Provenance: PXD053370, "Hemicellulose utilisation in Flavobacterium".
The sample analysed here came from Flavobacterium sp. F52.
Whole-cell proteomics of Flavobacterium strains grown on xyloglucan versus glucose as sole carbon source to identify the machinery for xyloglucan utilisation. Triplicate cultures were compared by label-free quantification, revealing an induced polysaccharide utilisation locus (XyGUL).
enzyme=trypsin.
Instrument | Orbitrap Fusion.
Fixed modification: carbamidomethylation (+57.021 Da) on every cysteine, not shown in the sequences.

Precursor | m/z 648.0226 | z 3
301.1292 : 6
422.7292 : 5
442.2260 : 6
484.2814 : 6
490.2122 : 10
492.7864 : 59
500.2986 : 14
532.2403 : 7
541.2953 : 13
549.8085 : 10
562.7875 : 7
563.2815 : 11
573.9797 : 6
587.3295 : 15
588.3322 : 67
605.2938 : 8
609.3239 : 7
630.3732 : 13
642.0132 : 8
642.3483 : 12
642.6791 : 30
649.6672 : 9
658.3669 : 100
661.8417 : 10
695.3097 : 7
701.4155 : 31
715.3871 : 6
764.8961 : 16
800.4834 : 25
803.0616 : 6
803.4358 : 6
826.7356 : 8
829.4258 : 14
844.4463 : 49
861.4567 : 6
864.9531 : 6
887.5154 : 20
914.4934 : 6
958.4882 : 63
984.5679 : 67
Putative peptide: RMLVSAWNPSVLPDTKK
Confidence in the match: 0.50
Competing matches: RMIVSAWNPSVLPDTKK, 0.50
These differ only by I and L, which have the same mass.
Measured neutral mass: 1941.046 Da
Peak assignments, assuming the first:
301.1292 : 6 <internal-WN>
422.7292 : 5 <b7++>
442.2260 : 6 <internal-PDTK>
484.2814 : 6 <?>
490.2122 : 10 <?>
492.7864 : 59 <y9++>
500.2986 : 14 <b4>
532.2403 : 7 <?>
541.2953 : 13 <y10-NH3++>
549.8085 : 10 <y10++>
562.7875 : 7 <b10-H2O++>
563.2815 : 11 <b10-NH3++>
573.9797 : 6 <?>
587.3295 : 15 <b5>
588.3322 : 67 <y5>
605.2938 : 8 <?>
609.3239 : 7 <internal-PSVLPD>
630.3732 : 13 <a6>
642.0132 : 8 <parent-H2O+++>
642.3483 : 12 <parent-NH3+++>
642.6791 : 30 <?>
649.6672 : 9 <?>
658.3669 : 100 <b6>
661.8417 : 10 <?>
695.3097 : 7 <?>
701.4155 : 31 <y6>
715.3871 : 6 <?>
764.8961 : 16 <?>
800.4834 : 25 <y7>
803.0616 : 6 <?>
803.4358 : 6 <?>
826.7356 : 8 <?>
829.4258 : 14 <?>
844.4463 : 49 <b7>
861.4567 : 6 <?>
864.9531 : 6 <?>
887.5154 : 20 <y8>
914.4934 : 6 <?>
958.4882 : 63 <b8>
984.5679 : 67 <y9>